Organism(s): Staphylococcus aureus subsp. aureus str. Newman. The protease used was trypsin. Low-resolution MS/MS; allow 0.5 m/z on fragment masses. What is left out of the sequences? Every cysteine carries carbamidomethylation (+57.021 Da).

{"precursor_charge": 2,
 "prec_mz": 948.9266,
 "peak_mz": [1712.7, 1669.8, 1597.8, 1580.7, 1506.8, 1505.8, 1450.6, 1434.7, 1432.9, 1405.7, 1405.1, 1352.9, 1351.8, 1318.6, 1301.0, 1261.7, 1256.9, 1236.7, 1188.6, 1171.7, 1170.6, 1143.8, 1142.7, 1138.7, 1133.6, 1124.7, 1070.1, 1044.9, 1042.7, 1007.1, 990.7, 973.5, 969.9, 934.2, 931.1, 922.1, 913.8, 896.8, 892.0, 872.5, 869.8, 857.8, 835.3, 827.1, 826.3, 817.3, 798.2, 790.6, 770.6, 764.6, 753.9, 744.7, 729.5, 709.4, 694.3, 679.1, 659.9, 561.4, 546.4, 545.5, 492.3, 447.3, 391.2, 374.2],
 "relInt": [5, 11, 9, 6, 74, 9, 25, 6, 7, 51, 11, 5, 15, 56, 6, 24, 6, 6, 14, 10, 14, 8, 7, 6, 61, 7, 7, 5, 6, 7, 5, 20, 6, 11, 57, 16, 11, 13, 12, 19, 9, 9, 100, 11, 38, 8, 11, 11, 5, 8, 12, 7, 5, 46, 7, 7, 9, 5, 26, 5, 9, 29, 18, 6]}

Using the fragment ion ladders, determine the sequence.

The precursor is at m/z 948.9266, its charge is 2+, and its neutral mass is 1895.839 Da.

The y ladder begins at 19.018 (water plus a proton) and is read from the C-terminus:
y? 447.3: +428.3 = residues left unassigned
y? 546.4: +99.1 = V
y? 709.4: +163.0 = Y
y? 872.5: +163.1 = Y
y? 973.5: +101.0 = T
y? 1133.6: +160.1 = C(+57.02)
y? 1261.7: +128.1 = K/Q
y? 1318.6: +56.9 = G
y? 1405.7: +87.1 = S
y? 1506.8: +101.1 = T
y? 1669.8: +163.0 = Y
Final y -> MH+: 227.0 = a gap that could be A + R, or K/Q + V, or L/I + N

b series, read from the N-terminus, beginning at a proton (1.007):
b? 391.2: +390.2 = residues left unassigned
b? 492.3: +101.1 = T
b? 764.6: +272.3 = residues left unassigned
b? 1188.6: +424.0 = residues left unassigned
b? 1450.6: +262.0 = a gap that could be D + F, or D + M(+15.99), or M + M, or V + Y
b? 1597.8: +147.2 = F
b? 1712.7: +114.9 = D
End of the b ladder to MH+ - H2O: 166.1 = residues left unassigned

Reading, N- to C-terminus: [227.0 Da]YTSG(K/Q)CTYYVFD[166.1 Da] (unresolved stretches are given as masses).

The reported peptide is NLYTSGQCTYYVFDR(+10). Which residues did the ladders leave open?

NL weighs 227.127, for the gap of 227.0.
R(+10) weighs 166.109, for the gap of 166.1.
The peptide's calculated mass is 1895.839 Da.

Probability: 99%
Ion assignments: y13++ (835.3); y12+ (1506.8); y8+ (1133.6); y10+ (1318.6); y11+ (1405.7); y5+ (709.4); y3+ (447.3); y4+ (546.4); b12+ (1450.6); y9+ (1261.7); y7+ (973.5); y6+ (872.5); b3+ (391.2); b10-H2O+ (1170.6); b10+ (1188.6); y12++ (753.9); y14++ (892.0); y13+ (1669.8); b10-H2O+ isotope (1171.7); b4+ (492.3); b13+ (1597.8); y10++ (659.9); b7+ (764.6); y11-H2O++ (694.3); b3-NH3+ (374.2); b13-NH3+ (1580.7); b5-H2O+ (561.4); b14+ (1712.7)